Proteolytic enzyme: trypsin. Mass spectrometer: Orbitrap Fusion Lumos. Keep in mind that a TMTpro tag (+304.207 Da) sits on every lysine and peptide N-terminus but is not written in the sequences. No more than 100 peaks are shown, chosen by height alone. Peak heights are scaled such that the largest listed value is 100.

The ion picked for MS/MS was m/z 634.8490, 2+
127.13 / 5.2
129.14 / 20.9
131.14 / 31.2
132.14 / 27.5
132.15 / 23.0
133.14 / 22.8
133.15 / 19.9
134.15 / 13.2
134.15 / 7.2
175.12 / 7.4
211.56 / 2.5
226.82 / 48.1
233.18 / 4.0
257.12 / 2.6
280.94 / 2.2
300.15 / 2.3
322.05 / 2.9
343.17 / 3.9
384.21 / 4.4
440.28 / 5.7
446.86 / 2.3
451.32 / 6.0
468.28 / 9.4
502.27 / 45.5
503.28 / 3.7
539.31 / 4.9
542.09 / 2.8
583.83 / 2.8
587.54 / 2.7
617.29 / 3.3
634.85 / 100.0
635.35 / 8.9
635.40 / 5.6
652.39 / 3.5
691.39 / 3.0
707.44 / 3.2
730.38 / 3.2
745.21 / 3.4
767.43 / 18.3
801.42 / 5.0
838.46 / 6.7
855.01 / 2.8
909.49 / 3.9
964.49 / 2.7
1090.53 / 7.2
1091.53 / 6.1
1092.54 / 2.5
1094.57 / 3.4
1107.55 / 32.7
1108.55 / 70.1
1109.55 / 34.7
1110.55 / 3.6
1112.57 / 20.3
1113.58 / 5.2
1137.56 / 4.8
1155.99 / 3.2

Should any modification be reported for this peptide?
Yes, it carries deamidation on N4.

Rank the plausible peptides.
YALN(deam)AANAR
Confidence: 99%
Lower-ranked matches: none

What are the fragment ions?
precursor^2+: 634.85
y5: 502.27
reporter: 131.14
reporter: 132.14
reporter: 132.15
reporter: 133.14
reporter: 129.14
reporter: 133.15
b4: 767.43
reporter: 134.15
b1: 468.28
precursor^2+ iso1: 635.35
y1: 175.12
reporter: 134.15
b5: 838.46
a1: 440.28
reporter: 127.13
y8: 801.42
b2: 539.31
b6: 909.49
y3-NH3: 343.17
y5 iso1: 503.28
b3: 652.39
b8: 1094.57
y6: 617.29
y7: 730.38
int(AAN): 257.12
int(ALN(deam)): 300.15

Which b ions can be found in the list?
b1, b2, b3, b4, b5, b6 and b8.

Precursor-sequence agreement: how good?
Theoretical m/z 634.8495; mass error -0.9 ppm.